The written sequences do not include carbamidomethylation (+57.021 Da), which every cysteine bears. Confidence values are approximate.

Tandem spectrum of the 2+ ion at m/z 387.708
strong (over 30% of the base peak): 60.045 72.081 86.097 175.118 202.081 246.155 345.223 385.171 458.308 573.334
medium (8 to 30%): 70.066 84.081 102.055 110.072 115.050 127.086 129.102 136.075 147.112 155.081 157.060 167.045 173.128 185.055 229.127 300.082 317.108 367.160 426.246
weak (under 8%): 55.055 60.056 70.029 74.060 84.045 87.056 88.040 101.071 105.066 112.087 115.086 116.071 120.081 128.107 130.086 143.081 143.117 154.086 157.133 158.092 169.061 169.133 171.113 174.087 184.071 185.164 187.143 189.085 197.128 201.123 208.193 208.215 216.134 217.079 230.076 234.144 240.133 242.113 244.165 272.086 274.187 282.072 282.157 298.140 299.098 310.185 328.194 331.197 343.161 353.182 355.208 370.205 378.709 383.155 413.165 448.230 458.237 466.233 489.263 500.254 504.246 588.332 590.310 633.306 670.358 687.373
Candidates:
#1 SNDLVAR	99%
PTMs: none | Molecular formula: C31H55N11O12 | Backbone bonds with an ion: 6 of 6 | Protein: Alanine dehydrogenase (RAM_40805, A0A9R0P5D0) | Protein positions: 251-257 | Species: Amycolatopsis mediterranei | Neutral mass: 773.401 Da | Specificity: one end was not made by the enzyme | Stretches of unproven order: none
Assigned peaks:
* 175.118 = y1
* 246.155 = y2
* 345.223 = y3
* 458.308 = y4
* 573.334 = y5
* 687.373 = y6
* 202.081 = b2
* 317.108 = b3
* 158.092 = y1-NH3
* 229.127 = y2-NH3
* 328.194 = y3-NH3
* 184.071 = b2-H2O
* 185.055 = b2-NH3
* 299.098 = b3-H2O
* 300.082 = b3-NH3
* 413.165 = b4-NH3
* 60.045 = a1
* 174.087 = a2
* 143.117 = int. VA-CO
* 171.113 = int. VA
* 230.076 = int. ND
* 343.161 = int. NDL
* 72.081 = Imm-V
* 86.097 = Imm-L/I
* 87.056 = Imm-N
* 88.040 = Imm-D
* 112.087 = Imm-R-NH3

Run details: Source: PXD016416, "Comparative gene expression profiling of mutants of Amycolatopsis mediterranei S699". The sample was obtained from Amycolatopsis mediterranei S699. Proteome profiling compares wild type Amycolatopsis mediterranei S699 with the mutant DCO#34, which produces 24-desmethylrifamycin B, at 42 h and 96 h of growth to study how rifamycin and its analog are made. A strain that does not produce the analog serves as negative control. The sample: material: cells. Protease used: trypsin. Spectrometer: Q Exactive.